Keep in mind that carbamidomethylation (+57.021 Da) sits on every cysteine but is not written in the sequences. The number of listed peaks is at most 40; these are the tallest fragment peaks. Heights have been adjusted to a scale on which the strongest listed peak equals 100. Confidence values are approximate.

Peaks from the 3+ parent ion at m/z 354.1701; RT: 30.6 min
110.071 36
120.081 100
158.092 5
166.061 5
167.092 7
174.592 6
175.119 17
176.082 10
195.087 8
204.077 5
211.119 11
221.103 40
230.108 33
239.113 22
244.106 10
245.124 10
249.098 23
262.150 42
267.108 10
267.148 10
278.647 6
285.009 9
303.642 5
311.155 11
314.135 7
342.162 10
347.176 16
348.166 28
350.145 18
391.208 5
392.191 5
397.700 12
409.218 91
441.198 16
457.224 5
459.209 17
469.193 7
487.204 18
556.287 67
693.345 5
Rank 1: EHTHFFSR
Certainty: near certain, 99%
Other candidates: n/a
Formula: C48H65N15O13
Calculated mass: 1059.4886 Da
Precursor mass error: -0.1 ppm
Matched intensity: 73%
Species: Homo sapiens
Residues the ladder does not order: none
Labelled peaks:
110.071 36 immonium H
120.081 100 immonium F
158.092 5 y1-NH3
166.061 5 n/a
167.092 7 n/a
174.592 6 n/a
175.119 17 y1
176.082 10 n/a
195.087 8 n/a
204.077 5 n/a
211.119 11 n/a
221.103 40 n/a
230.108 33 n/a
239.113 22 a2
244.106 10 b4-H2O^2
245.124 10 y2-NH3
249.098 23 b2-H2O
262.150 42 y2
267.108 10 b2
267.148 10 n/a
278.647 6 y4^2
285.009 9 n/a
303.642 5 n/a
311.155 11 y7^3
314.135 7 n/a
342.162 10 n/a
347.176 16 y5^2
348.166 28 p-H2O^3
350.145 18 b3-H2O
391.208 5 y3-H2O
392.191 5 y3-NH3
397.700 12 y6^2
409.218 91 y3
441.198 16 n/a
457.224 5 y7-H2O^2
459.209 17 n/a
469.193 7 n/a
487.204 18 b4-H2O
556.287 67 y4
693.345 5 y5

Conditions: The sample derives from Homo sapiens. Fragmentation type: HCD.